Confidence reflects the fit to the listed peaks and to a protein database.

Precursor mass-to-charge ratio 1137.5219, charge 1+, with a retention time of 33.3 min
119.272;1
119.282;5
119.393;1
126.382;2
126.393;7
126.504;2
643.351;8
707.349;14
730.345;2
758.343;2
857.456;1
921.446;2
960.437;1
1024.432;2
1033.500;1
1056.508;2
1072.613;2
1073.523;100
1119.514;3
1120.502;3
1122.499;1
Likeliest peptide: SEVDGNRM[Oxidation]TL, probability 0.90
Mods: oxidation on M8
Calculated mass: 1136.5132 Da
Error: +1.3 ppm
Bond coverage: 3 of 9
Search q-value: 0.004
Protein match: Cell division control protein 6 homolog (CDC6, Q99741)
Location: 439-448
Protein's organism: Homo sapiens
Fragment ions: {"y_6-CH4SO": 643.351, "y_6": 707.349, "a_7": 730.345, "b_7": 758.343, "y_8": 921.446, "prec-CH4SO": 1073.523, "prec-H2O": 1119.514, "prec-NH3": 1120.502}

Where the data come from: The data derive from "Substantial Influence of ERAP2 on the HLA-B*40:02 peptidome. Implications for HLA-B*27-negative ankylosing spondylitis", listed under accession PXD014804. Sample from Homo sapiens. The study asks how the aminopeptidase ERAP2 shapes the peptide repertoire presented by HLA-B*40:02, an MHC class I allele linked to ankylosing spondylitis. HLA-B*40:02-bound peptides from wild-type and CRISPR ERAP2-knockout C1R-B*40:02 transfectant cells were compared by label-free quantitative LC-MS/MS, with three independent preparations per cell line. Sample details: strain: HMy2.C1R transfected with HLA-B*40:02; material: B lymphoblastoid cells; extract: HLA class I-bound peptides (W6/32 immunoaffinity, acid elution). Measurement was carried out with no protease digestion. Data were collected with HCD fragmentation on Q Exactive.